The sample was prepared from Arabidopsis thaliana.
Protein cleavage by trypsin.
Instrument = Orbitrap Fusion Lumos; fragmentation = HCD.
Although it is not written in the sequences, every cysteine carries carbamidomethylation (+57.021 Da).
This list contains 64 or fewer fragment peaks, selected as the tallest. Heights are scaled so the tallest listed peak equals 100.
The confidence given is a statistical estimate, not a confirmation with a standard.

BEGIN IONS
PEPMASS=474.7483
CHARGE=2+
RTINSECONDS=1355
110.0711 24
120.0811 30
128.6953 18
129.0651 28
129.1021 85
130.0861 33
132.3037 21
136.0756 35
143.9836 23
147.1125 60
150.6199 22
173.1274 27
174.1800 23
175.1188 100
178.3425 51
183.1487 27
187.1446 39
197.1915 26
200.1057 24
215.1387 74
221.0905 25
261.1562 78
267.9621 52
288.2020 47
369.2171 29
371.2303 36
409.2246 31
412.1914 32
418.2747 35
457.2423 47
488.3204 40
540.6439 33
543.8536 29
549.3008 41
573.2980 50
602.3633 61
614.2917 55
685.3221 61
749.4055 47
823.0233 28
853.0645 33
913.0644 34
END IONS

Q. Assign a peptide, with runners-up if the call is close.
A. AGAM[Oxidation]NSLIR
Confidence: secure
Lower-ranked matches: n/a

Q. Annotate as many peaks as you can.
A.
175.1188	y1
602.3633	y5
288.2020	y2
749.4055	y6
488.3204	y4
129.0651	b2
200.1057	b3

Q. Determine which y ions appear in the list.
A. y1, y2, y4, y5 and y6.

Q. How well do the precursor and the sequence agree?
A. The theoretical m/z is 474.7502, which gives an error of -4.0 ppm.

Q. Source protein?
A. Cellulose synthase A catalytic subunit 5 [UDP-forming] (CESA5, Q8L778), residues 527 to 535; number of other genes with the same peptide: 11.

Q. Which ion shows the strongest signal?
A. m/z 175.1188, ion y1, the last residue (R), charge 1+.